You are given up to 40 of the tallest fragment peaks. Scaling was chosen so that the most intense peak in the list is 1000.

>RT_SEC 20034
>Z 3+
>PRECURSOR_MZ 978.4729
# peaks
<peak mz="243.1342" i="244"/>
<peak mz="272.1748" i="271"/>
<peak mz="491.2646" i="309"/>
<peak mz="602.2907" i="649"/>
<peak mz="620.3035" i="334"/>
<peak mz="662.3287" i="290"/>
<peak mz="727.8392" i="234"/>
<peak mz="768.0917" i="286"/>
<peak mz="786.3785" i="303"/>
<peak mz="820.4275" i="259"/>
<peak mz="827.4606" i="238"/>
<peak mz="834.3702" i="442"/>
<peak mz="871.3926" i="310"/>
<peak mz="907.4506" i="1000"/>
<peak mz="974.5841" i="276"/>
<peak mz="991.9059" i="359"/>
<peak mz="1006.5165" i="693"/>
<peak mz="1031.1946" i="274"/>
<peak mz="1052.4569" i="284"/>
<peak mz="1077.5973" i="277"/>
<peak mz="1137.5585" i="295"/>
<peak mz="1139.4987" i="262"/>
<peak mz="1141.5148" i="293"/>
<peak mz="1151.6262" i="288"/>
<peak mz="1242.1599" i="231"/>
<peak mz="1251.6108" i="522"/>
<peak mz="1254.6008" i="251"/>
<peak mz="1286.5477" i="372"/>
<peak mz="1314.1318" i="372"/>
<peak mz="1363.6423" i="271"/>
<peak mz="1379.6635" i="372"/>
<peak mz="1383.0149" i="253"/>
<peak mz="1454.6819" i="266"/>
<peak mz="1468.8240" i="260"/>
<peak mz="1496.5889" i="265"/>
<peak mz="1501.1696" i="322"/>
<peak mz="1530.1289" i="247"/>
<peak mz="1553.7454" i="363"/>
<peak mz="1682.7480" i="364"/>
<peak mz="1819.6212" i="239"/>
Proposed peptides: {"HSTIYPSPEELEAVQNMVSTVEC(+57.02)ALK with an M+1 precursor": 0.90}
PTMs: carbamidomethylation on C23
Elemental formula: C126H202N32O44S2
Intensity explained: 48%
Source protein: Spermatid perinuclear RNA-binding protein (STRBP, Q96SI9)
Residues: 18-43
Species: Homo sapiens
Precursor neutral mass: 2932.397 Da (M+1 peak)
Identified fragments: y(8) at 907.4506, y(9) at 1006.5165, b(5) at 602.2907, y(11) at 1251.6108, y(12) at 1379.6635, b(14) at 1553.7454, y(5) at 620.3035, y(4) at 491.2646, b(7) at 786.3785, y(10) at 1137.5585, b(10) at 1141.5148, b(13) at 1454.6819, y(7) at 820.4275, b(11) at 1254.6008, internal-EL at 243.1342, b(13)++ at 727.8392

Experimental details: Organism(s): Homo sapiens. Experimental condition: material: cell lysate tryptic digest; method: 1D RP UHPLC-MS/MS, 360 min gradient. Cleaved with trypsin. Precursors were fragmented using HCD.